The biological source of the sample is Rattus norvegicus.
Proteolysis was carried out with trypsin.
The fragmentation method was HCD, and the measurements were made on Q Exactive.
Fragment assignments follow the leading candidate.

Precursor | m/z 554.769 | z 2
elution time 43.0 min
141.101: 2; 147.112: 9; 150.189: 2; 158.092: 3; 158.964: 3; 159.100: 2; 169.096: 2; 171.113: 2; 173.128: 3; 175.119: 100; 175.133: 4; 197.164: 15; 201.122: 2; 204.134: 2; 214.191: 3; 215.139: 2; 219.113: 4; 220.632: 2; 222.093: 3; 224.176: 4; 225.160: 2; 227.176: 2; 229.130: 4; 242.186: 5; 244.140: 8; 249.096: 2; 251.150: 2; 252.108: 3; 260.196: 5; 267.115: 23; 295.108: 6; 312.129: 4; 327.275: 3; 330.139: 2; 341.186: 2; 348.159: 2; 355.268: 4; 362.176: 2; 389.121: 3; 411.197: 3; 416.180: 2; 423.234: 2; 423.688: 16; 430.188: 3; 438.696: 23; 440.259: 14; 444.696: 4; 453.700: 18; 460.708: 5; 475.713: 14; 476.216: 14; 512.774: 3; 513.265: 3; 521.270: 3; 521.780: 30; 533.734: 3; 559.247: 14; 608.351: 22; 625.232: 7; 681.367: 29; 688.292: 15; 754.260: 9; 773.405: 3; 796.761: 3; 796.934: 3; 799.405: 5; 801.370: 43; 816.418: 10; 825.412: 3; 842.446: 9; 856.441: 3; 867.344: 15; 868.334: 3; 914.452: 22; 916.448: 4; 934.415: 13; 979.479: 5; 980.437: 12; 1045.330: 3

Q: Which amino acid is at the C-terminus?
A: R, that is, arginine.

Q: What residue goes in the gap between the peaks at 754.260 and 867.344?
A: The observed gap, 113.084, agrees with the residue mass of leucine or isoleucine (L/I), 113.084.

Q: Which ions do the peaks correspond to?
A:
175.119  y1 +R
625.232  y5
754.260  y6 +E
867.344  y7 +L
980.437  y8 +L
242.186  b2 +KL
355.268  b3 +L
799.405  b7
934.415  b8 +C(+31.99)
158.092  y1-17
224.176  b2-18
225.160  b2-17
214.191  a2
327.275  a3

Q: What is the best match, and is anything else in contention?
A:
* KLLEGEEC(+31.99)R (prob. 90%)

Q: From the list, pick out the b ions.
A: b2, b3, b7 and b8.

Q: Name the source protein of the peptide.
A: Keratin, type II cytoskeletal 73 (Krt73, Q6IG03), residues 435 to 443 (shared; other genes: 12).

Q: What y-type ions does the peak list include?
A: y1, y5, y6, y7 and y8.

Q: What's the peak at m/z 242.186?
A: The peak at m/z 242.186 is the ion b2, which here means the first 2 residues (KL), charge 1+.